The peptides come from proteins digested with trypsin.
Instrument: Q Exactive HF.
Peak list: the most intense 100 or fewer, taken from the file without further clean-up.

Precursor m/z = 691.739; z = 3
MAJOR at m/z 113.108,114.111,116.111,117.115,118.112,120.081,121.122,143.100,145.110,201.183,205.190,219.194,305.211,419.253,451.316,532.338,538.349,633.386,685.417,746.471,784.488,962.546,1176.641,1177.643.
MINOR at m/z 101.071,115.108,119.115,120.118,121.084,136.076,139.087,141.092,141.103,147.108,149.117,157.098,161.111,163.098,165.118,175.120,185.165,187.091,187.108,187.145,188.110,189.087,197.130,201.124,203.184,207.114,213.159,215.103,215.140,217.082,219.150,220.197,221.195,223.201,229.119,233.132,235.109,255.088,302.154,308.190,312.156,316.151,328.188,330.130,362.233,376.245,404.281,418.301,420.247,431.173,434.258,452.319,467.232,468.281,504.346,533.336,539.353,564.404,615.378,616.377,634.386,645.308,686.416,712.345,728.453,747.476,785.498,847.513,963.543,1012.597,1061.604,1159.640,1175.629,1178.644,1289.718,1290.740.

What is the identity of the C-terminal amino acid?
It is lysine (K).

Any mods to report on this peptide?
Yes. Modification entry: an iTRAQ 8-plex tag on the N-terminus and an iTRAQ 8-plex tag on K13.

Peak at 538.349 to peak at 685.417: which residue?
Spacing 147.068 -> phenylalanine (F), residue mass 147.068.

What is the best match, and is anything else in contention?
(+304.21)-NITLTDVDIVFSK(+304.21)
Assignment confidence: confident, 99%
Next best: none in contention

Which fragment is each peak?
113.108 tag reporter
114.111 tag reporter
115.108 tag reporter
116.111 tag reporter
117.115 tag reporter
118.112 tag reporter
119.115 tag reporter
120.118 tag reporter
121.122 tag reporter
185.165 int. IV-CO
187.108 int. DV-CO
187.145 int. IT-CO
188.110 int. DV-CO M+1
189.087 int. TD-CO
197.130 int. IT-H2O
201.124 int. DI-CO
207.114 int. FS-CO
213.159 int. IV
215.103 int. DV
215.140 int. IT
217.082 int. TD
229.119 int. DI
235.109 int. FS
305.211 intact tag
316.151 int. TDV
328.188 int. VDI
330.130 int. DVD
419.253 b_1
431.173 int. TDVD
451.316 y_1
452.319 y_1 M+1
504.346 a_2
532.338 b_2
533.336 b_2 M+1
538.349 y_2
539.353 y_2 M+1
615.378 b_3-H2O
616.377 b_3-H2O M+1
633.386 b_3
634.386 b_3 M+1
685.417 y_3
686.416 y_3 M+1
728.453 b_4-H2O
746.471 b_4
747.476 b_4 M+1
784.488 y_4
785.498 y_4 M+1
847.513 b_5
962.546 b_6
963.543 b_6 M+1
1012.597 y_6
1061.604 b_7
1176.641 b_8
1177.643 b_8 M+1
1178.644 b_8 M+2
1289.718 b_9

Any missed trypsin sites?
No site was missed.

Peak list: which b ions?
b1, b2, b3, b4, b5, b6, b7, b8 and b9.